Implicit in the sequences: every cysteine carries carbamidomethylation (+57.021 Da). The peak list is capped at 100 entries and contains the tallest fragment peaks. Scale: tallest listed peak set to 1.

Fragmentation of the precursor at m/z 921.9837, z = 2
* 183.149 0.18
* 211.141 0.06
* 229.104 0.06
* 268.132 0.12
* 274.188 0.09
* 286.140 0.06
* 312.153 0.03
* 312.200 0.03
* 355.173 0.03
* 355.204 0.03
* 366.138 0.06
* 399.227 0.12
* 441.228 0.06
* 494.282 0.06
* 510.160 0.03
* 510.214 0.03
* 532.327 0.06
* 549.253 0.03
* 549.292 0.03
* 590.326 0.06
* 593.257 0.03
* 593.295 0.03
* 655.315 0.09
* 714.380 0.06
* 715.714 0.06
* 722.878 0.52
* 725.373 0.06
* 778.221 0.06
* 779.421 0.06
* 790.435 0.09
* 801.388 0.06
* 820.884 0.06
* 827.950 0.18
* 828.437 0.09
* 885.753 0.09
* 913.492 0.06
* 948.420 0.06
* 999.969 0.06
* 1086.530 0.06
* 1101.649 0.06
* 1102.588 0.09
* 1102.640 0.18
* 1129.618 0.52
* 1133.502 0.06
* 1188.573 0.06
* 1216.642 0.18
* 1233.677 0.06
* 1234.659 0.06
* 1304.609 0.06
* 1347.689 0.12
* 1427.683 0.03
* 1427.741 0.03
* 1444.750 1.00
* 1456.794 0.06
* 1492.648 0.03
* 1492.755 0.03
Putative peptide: STPLPMSPLESLASSAVR (confidence 99%)
Mods: none
Molecular formula: C79H135N21O27S
Calculated monoisotopic mass: 1841.9557 Da
Matched intensity: 57%
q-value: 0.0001
Protein: Pyruvate kinase (CEY00_Acc28271, A0A2R6PGH2)
Protein's organism: Actinidia chinensis
Fragment assignments: {"268.13": "b3-H2O", "274.19": "y2", "286.14": "b3", "399.23": "b4", "590.33": "y6", "655.32": "internal-PMSPLE", "722.88": "y14^2", "779.42": "y15^2", "790.44": "y8", "827.95": "y16^2", "1129.62": "y11", "1216.64": "y12", "1347.69": "y13", "1427.74": "y14-NH3", "1444.75": "y14"}

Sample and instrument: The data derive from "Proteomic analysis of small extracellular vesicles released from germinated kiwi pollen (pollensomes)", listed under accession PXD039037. Biological source: Actinidia chinensis. Sample conditions: material: extracellular vesicles from pollen; treatment: germinated pollen; medium: germination medium (10% sucrose, boric acid, calcium nitrate). Digestion of the proteins employed trypsin. Run on TripleTOF 6600.